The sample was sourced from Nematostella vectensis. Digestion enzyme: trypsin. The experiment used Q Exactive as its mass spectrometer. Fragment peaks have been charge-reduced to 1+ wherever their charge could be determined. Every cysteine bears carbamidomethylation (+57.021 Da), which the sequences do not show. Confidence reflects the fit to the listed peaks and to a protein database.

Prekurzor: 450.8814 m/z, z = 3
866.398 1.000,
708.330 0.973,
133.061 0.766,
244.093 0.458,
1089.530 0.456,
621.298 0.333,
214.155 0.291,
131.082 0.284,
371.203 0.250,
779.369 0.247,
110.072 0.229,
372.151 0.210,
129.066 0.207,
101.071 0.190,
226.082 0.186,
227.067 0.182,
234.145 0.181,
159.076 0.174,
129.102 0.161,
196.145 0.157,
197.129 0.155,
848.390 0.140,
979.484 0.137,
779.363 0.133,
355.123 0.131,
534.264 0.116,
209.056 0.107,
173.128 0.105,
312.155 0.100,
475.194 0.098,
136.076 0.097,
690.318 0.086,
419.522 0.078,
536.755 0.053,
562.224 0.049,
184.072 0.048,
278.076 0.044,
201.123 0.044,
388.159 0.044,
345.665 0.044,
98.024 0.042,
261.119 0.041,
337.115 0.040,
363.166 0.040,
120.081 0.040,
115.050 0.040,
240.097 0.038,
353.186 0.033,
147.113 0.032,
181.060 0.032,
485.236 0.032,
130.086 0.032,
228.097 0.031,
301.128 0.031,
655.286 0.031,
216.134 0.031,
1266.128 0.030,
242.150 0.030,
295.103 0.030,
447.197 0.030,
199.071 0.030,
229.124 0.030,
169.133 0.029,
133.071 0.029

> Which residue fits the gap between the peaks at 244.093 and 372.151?
That is a gap of 128.058, so it matches glutamine (Q) (residue mass 128.059).

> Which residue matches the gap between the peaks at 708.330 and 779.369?
Between the peaks lies a gap of 71.039, matching alanine (A), for which the residue mass is 71.037.

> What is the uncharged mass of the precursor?
1349.622 Da, which is the difference m/z − 1.00728 multiplied by 3.

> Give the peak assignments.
{"imm. Q": 101.071, "imm. H": 110.072, "y1-H2O": 129.102, "y1-NH3": 130.086, "internal SA-CO": 131.082, "imm. Y": 136.076, "y1": 147.113, "internal SA": 159.076, "internal IS-CO": 173.128, "internal IS": 201.123, "internal QI-CO": 214.155, "y2-H2O": 216.134, "b2-H2O": 226.082, "b2-NH3": 227.067, "y2": 234.145, "internal QI": 242.150, "b2": 244.093, "internal YH": 301.128, "y6-H2O²⁺": 345.665, "b3-NH3": 355.123, "y3": 371.203, "b3": 372.151, "internal SYH": 388.159, "internal SSYH": 475.194, "b4": 485.236, "y4": 534.264, "y5": 621.298, "y6-H2O": 690.318, "y6": 708.330, "y7": 779.369, "y8-H2O": 848.390, "y8": 866.398, "y9": 979.484, "y10-H2O": 1089.530}

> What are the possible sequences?
DQQISASSYHSK, probability 0.99

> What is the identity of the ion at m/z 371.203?
m/z 371.203: y3, the last 3 residues (HSK), charge 1+.